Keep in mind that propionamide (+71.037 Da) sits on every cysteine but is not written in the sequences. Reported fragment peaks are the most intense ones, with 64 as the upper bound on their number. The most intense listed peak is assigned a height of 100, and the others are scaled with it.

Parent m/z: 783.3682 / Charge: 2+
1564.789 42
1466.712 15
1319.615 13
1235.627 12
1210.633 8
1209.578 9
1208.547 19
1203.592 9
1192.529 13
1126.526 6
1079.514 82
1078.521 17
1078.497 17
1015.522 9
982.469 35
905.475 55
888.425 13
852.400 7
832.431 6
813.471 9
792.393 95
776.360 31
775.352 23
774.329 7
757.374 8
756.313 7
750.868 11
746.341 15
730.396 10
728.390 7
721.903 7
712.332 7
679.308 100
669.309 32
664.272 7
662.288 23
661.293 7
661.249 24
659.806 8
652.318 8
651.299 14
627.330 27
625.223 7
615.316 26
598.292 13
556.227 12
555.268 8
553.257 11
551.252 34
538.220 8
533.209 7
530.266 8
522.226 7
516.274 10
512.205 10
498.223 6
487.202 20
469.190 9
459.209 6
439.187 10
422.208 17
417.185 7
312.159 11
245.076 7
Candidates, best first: {"EDLECLIQEQM[+15.9949]K": "confident, 99%"}
Monoisotopic mass: 1564.7113 Da
Backbone bonds with an ion: 8 of 11
Species: Homo sapiens
Order taken from the database: E1-D2, Q10-K12
Identified fragments:
b2: 245.08
y3: 422.21
a4: 459.21
b4-H2O: 469.19
b4: 487.20
internal LECL: 530.27
y4: 551.25
y10-H2O++: 652.32
b5: 661.25
y5-H2O: 661.29
y5-NH3: 662.29
y5: 679.31
y6-CH4SO: 728.39
a6: 746.34
b6-H2O: 756.31
b6: 774.33
y6-NH3: 775.35
y6: 792.39
y7: 905.48
y8-CH4SO: 1015.52
y8: 1079.51
b9-H2O: 1126.53
y9: 1208.55

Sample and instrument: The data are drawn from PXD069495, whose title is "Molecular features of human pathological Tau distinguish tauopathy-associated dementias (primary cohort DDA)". organism=Homo sapiens. Proteolysis was carried out with trypsin. The experiment used timsTOF Pro as its mass spectrometer.